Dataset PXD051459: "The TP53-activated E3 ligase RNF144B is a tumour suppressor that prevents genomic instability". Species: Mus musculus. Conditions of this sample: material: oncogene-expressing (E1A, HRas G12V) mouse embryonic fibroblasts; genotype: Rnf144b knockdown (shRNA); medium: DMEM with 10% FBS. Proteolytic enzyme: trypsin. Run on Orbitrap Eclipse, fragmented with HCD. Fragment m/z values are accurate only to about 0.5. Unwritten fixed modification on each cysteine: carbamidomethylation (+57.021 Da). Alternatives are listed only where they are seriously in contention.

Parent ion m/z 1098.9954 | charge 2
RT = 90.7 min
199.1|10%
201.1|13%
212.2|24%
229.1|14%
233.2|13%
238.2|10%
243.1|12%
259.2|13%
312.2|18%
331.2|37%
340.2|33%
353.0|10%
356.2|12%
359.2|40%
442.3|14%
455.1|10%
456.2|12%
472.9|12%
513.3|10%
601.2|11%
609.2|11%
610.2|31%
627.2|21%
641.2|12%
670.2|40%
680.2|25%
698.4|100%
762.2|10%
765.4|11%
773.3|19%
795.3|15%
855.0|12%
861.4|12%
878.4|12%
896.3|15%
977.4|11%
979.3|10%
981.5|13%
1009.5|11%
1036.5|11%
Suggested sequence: PGGFPGGGAPPSGGASSGPTIEEVD, probability 0.90
Mods: none
Elemental formula: C94H141N25O36
Precursor error: -9.5 ppm
Explained intensity: 49%
Backbone bonds with an ion: 9 of 24
From protein: Heat shock cognate 71 kDa protein (Hspa8, P63017)
Cleavage: one end was not made by the enzyme
Residues the ladder does not order: P1-G3, P11-G13, G14-E23, V24-D25
Marked peaks:
b3: 212.2
y2: 233.2
a4: 331.2
b4: 359.2
b5: 456.2
b6: 513.3
b8-18: 609.2
b8: 627.2
a9: 670.2
b9-18: 680.2
b9: 698.4
b10: 795.3
b13: 1036.5